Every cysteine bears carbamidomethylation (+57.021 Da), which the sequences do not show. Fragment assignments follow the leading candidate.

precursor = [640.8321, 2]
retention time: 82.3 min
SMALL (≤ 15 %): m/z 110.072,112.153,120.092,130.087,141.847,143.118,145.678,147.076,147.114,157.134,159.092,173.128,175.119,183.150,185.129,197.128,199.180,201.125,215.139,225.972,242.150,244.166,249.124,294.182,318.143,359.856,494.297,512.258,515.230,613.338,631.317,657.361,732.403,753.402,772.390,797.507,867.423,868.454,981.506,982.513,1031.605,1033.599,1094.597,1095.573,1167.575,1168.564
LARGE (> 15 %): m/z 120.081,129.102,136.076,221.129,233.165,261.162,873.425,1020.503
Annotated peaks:
mz,ion
147.114,y1 +K
294.182,y2 +F
494.297,y4 +SL
657.361,y5 +Y
772.390,y6 +D
873.425,y7 +T
1020.503,y8 +F
1167.575,y9 +F
261.162,b2 +LF
129.102,y1-H2O
130.087,y1-NH3
233.165,a2
173.128,SL-CO internal
201.125,SL internal
221.129,FT-CO internal
249.124,FT internal
120.081,imm. F
136.076,imm. Y
Peptide call: LFFTDYSLFK
Probability: 99%
Modified residues: none
Molecular formula: C65H89N11O16
Calculated mass: 1279.6489 Da
Precursor mass error: +0.6 ppm
Share of listed intensity explained: 60%
Bond coverage: 8 of 9
Order taken from the database: S7-L8

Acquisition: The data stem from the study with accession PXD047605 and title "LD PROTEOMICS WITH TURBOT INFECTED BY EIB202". The origin of the sample is Scophthalmus maximus. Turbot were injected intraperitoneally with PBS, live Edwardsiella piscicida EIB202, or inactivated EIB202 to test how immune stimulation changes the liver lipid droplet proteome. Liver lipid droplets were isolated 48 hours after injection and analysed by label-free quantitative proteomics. Sample details: material: liver lipid droplets; time: 48 hours post-injection; treatment: PBS injection (control). Enzymatic digestion was performed using trypsin. Which instrument and fragmentation? Q Exactive HF and HCD.